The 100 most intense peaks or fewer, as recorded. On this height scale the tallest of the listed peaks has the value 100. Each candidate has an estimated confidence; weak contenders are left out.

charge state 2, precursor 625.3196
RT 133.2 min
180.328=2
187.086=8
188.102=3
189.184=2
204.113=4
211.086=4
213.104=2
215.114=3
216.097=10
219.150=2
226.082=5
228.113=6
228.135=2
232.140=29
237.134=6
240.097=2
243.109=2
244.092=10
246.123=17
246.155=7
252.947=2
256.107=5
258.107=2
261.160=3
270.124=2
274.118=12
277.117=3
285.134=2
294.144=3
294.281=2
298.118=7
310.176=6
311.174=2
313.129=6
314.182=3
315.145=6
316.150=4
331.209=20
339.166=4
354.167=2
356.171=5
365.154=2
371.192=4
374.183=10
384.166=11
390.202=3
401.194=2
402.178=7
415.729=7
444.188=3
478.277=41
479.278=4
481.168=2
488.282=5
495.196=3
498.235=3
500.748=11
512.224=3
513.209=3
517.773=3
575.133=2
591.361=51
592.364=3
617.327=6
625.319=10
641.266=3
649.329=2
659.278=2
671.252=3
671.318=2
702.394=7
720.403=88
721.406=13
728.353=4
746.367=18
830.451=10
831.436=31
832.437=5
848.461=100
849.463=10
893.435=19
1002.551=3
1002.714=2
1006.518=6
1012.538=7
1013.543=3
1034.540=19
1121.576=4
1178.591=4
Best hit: AGSWQELFVGR [0.99]
Modified residues: none; Monoisotopic mass: 1248.6251 Da; Error: -0.4 ppm; Explained intensity: 72%; Cleavages seen: 9 of 10; Source protein: Maltokinase (treS, Q8KAR7); Protein positions: 571-581; Organism: Chlorobaculum tepidum; Precursor neutral mass: 1248.625 Da; Order not fixed by the main ion series: G10-R11
Assignments: y2 (232.140) | y3 (331.209) | y4 (478.277) | y5 (591.361) | y6 (720.403) | y7 (848.461) | y8 (1034.540) | y8^2 (517.773) | y9 (1121.576) | y10 (1178.591) | b3 (216.097) | b4 (402.178) | b6 (659.278) | y2-17 (215.114) | y3-17 (314.182) | y6-18 (702.394) | y7-18 (830.451) | y7-17 (831.436) | y7-18^2 (415.729) | b4-18 (384.166) | b5-18 (512.224) | b5-17 (513.209) | b6-18 (641.266) | a3 (188.102) | a4 (374.183) | precursor^2 (625.319) | internal QE-18 (240.097) | internal SW-28 (246.123) | internal SW-18 (256.107) | internal QE (258.107) | internal LF (261.160) | internal SW (274.118) | internal WQ (315.145) | internal QEL (371.192) | internal ELF (390.202) | internal WQE (444.188) | y4 isotope (479.278) | y5 isotope (592.364) | y6 isotope (721.406) | y7-17 isotope (832.437) | y7 isotope (849.463)

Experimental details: The specimen is from Chlorobaculum tepidum TLS. Recorded for this sample: material: whole cell lysate; time: 20 hours post incubation. The proteins were cleaved with trypsin. Fragmentation: HCD.